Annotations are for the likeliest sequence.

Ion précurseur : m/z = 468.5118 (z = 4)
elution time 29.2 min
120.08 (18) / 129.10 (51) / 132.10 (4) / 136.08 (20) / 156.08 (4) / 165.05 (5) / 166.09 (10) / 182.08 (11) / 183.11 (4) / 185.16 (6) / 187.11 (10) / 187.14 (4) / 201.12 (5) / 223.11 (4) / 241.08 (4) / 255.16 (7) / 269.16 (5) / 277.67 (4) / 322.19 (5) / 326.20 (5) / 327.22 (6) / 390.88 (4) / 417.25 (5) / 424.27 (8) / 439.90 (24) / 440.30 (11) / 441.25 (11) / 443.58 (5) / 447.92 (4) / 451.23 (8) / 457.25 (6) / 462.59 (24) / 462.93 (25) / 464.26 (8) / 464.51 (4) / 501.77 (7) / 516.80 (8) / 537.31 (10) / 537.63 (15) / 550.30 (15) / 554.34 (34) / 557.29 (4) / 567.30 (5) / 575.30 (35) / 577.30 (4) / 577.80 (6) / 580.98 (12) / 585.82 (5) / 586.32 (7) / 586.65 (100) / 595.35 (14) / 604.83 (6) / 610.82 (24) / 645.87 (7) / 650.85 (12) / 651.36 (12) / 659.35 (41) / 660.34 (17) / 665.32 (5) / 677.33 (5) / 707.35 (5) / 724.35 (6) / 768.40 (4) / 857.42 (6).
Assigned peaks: {"166.09": "y1", "322.19": "y2", "451.23": "y3", "550.30": "y4", "665.32": "y5", "575.30": "y9++", "610.82": "y10++", "659.35": "y11++", "439.90": "y11+++", "586.65": "y15+++", "327.22": "b3", "440.30": "b4", "554.34": "b5", "277.67": "b5++", "326.20": "b6++", "441.25": "b12+++", "537.31": "b5-NH3", "269.16": "b5-NH3++", "595.35": "b11-NH3++", "464.26": "precursor-NH3++++", "120.08": "immonium F", "464.51": "precursor-NH3++++ 13C"}
Peptide call: IGRLNPAAREKDVERF
Match confidence: high
Mods: none; Monoisotopic mass: 1870.0173 Da; Mass error: +0.4 ppm; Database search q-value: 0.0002; Species: Homo sapiens; Precursor neutral mass: 1870.018 Da

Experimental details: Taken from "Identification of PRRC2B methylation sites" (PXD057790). Sample from Homo sapiens. The study asks whether arginines in the RG-rich regions of the human RNA-binding protein PRRC2B are methylated. HA-tagged PRRC2B was immunoprecipitated from transfected HEK 293T cells, digested with chymotrypsin and analysed by LC-MS/MS to map methylated arginines. Sample conditions: strain: HEK 293T; extract: chymotrypsin digest. Digestion enzyme: chymotrypsin. Instrument and fragmentation method: Q Exactive, HCD.